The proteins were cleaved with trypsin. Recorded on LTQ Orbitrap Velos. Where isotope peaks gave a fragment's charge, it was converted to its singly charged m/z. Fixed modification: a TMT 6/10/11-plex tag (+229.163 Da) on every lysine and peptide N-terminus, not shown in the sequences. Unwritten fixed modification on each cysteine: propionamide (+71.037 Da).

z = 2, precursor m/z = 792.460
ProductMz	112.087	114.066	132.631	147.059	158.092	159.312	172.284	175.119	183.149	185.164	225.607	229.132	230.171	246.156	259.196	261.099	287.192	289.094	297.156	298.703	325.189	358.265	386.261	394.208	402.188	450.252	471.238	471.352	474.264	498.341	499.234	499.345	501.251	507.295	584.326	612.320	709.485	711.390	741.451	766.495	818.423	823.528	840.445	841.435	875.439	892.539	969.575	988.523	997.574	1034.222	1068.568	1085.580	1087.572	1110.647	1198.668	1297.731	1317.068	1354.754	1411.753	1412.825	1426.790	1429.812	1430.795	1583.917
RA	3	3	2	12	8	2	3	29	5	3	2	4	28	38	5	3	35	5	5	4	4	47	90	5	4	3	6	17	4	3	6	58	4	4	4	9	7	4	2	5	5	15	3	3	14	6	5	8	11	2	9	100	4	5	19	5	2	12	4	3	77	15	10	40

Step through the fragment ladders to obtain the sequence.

Since the precursor at m/z 792.460 has charge 2+, its neutral mass is 1582.905 Da.

y ions in order from the C-terminus, measured from water plus a proton (19.018):
y1 175.119: +156.101 = R
y2 246.156: +71.037 = A
y4 474.264: +228.108 = tentatively D + L/I, or E + V, or M + P, order unknown
y 818.423: +344.159 = a gap that this step does not resolve
y 875.439: +57.016 = G
y 988.523: +113.084 = L/I
y 1085.580: +97.057 = P
y 1198.668: +113.088 = L/I
y 1297.731: +99.063 = V
Last y ion to whole peptide (MH+): 286.18 = G with the terminal +229.16

b series read N-terminus first; origin at a proton (1.007):
b1 287.192: +286.185 = G with the terminal +229.16
b2 386.261: +99.069 = V
b3 499.345: +113.084 = L/I
b5 709.485: +210.140 = tentatively L/I + P, order unknown
b6 766.495: +57.010 = G
b7 823.528: +57.033 = G
b8 997.574: +174.046 = C(+71.04)
b9 1110.647: +113.073 = L/I

Reading, N- to C-terminus: GVLPLGGCL[228.108]AR (unresolved stretches are given as masses). Mass does not tell L from I, so L stands for either.

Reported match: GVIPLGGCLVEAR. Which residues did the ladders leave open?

The gap of 228.108 is VE, calculated 228.111.
The peptide's calculated mass is 1582.907 Da.

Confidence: 99%
Assignments:
175.12  y1 +R
246.16  y2 +A
474.26  y4 +VE
818.42  y7 +GCL
875.44  y8 +G
988.52  y9 +L
1085.58  y10 +P
1198.67  y11 +I
1297.73  y12 +V
287.19  b1 +G
386.26  b2 +V
499.35  b3 +I
709.49  b5 +PL
766.50  b6 +G
823.53  b7 +G
997.57  b8 +C
1110.65  b9 +L
158.09  y1-NH3
229.13  y2-NH3
1068.57  y10-NH3
259.20  a1
358.27  a2
471.35  a3
969.58  a8
1583.92  precursor
325.19  internal PLGG
499.23  internal PLGGC
612.32  internal PLGGCL
112.09  Imm-R-NH3
230.17  whole tag